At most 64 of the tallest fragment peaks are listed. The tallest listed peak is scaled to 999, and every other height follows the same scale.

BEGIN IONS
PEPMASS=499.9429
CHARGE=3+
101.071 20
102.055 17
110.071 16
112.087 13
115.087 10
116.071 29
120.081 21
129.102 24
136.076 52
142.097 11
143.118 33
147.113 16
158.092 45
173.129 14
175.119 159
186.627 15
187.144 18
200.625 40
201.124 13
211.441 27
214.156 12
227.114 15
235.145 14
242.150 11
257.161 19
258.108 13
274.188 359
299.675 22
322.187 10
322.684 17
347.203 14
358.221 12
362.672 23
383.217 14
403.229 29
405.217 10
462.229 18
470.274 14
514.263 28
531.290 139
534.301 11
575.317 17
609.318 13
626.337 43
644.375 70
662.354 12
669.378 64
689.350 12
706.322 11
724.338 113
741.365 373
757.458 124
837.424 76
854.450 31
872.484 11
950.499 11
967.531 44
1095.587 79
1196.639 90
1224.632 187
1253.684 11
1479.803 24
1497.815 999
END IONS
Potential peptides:
1. SRRPEDIIQEVR (prob. 99%)
Mods: none; Precursor mass error: +0.6 ppm; Share of listed intensity explained: 84%; Bonds covered: 8 of 11; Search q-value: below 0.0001; Measured neutral mass: 1496.807 Da; Order not shown by the fragments: S1-R3, P4-E5
Peaks accounted for: 175.119: y1 +R; 274.188: y2 +V; 403.229: y3 +E; 531.290: y4 +Q; 644.375: y5 +I; 757.458: y6 +I; 872.484: y7 +D; 200.625: b3++ +SRR; 626.337: b5 +PE; 741.365: b6 +D; 854.450: b7 +I; 967.531: b8 +I; 1095.587: b9 +Q; 1224.632: b10 +E; 662.354: b11++ +V; 158.092: y1-NH3; 257.161: y2-NH3; 514.263: y4-NH3; 227.114: b2-NH3; 383.217: b3-NH3; 724.338: b6-NH3; 362.672: b6-NH3++; 837.424: b7-NH3; 950.499: b8-NH3; 1196.639: a10; 1497.815: prec; 214.156: int(IQ-CO); 242.150: int(IQ); 258.108: int(QE); 101.071: immonium Q; 102.055: immonium E; 112.087: immonium R-NH3

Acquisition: Organism(s): Bacillus subtilis subsp. subtilis str. 168. Conditions of this sample: strain: 168. Peptides were generated by digestion with trypsin. These spectra were measured on Q Exactive.